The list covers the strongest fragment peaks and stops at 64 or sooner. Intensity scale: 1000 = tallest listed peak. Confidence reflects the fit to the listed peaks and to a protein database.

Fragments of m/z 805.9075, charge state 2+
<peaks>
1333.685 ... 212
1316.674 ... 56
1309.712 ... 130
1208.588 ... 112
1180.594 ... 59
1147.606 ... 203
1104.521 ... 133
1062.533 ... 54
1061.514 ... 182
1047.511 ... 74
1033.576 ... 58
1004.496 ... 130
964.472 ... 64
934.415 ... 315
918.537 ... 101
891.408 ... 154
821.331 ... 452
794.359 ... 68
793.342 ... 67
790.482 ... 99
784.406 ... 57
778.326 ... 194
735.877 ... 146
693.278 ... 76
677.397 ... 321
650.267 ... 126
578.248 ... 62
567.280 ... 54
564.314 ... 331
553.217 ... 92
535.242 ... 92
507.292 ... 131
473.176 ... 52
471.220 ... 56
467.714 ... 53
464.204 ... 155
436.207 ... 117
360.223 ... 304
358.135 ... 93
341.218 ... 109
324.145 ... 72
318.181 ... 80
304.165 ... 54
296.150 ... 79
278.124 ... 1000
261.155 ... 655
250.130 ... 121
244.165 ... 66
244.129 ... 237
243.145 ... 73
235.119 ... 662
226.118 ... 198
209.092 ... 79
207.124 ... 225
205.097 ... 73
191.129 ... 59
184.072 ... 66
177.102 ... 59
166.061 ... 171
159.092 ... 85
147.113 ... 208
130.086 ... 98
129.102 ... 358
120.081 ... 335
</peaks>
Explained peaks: immonium F (120.081), y1-H2O (129.102), y1-NH3 (130.086), y1 (147.113), immonium W (159.092), internal GF-CO (177.102), internal GF (205.097), y2-H2O (243.145), y2-NH3 (244.129), a2 (250.130), y2 (261.155), b2 (278.124), internal HW-CO (296.150), internal GFV (304.165), internal LGF (318.181), internal HW (324.145), internal NDGA (358.135), y3 (360.223), a3 (436.207), b3 (464.204), b8²⁺ (467.714), internal WNDG (473.176), y4 (507.292), internal HWND (553.217), y5 (564.314), b4 (578.248), y6 (677.397), b5 (693.278), y13²⁺ (735.877), y7 (790.482), b7 (821.331), y9 (918.537), b8 (934.415), b10 (1104.521), y11 (1147.606), y12 (1333.685)
Likeliest peptide: (+43.01)-PHWNDGAILGFVNK
Assignment confidence: high, 99%
Modified residues: carbamylation on the N-terminus | Calculated mass: 1609.8001 Da | Error: +0.2 ppm | Cleavages seen: 12 of 13 | Residues the ladder does not order: G6-A7

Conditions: Species sampled: Homo sapiens. Sample details: clinical group: histologically normal; time: adult; material: monocytes; extract: basic reversed-phase peptide fractionation; method: basic reversed-phase fractionation, LTQ Orbitrap Elite; fraction: 17. Protein digestion was performed with trypsin. Peptide fragmentation: HCD.